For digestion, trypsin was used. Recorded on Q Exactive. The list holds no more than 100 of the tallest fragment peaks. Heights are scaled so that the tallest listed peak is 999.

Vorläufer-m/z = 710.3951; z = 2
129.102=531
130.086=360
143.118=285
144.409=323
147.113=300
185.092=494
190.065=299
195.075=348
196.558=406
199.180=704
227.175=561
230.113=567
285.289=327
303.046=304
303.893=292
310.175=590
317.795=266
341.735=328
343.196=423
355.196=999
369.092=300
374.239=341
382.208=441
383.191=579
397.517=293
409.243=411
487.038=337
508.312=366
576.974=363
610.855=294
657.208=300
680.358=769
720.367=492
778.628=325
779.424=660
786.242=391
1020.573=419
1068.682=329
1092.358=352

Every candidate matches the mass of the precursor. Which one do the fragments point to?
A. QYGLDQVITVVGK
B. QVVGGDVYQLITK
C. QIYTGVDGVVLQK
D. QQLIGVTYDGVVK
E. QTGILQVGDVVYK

QTGILQVGDVVYK, labeled E. b and y ions matched in the spectrum: 1 for A, 1 for B, 1 for C, 2 for D and 8 for E.

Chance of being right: 0.99
Assigned peaks:
y1-H2O 129.10
y1-NH3 130.09
y1 147.11
b2 230.11
y2 310.18
b4-H2O 382.21
b4-NH3 383.19
y3 409.24
y4 508.31
y6 680.36
y7 779.42
y9 1020.57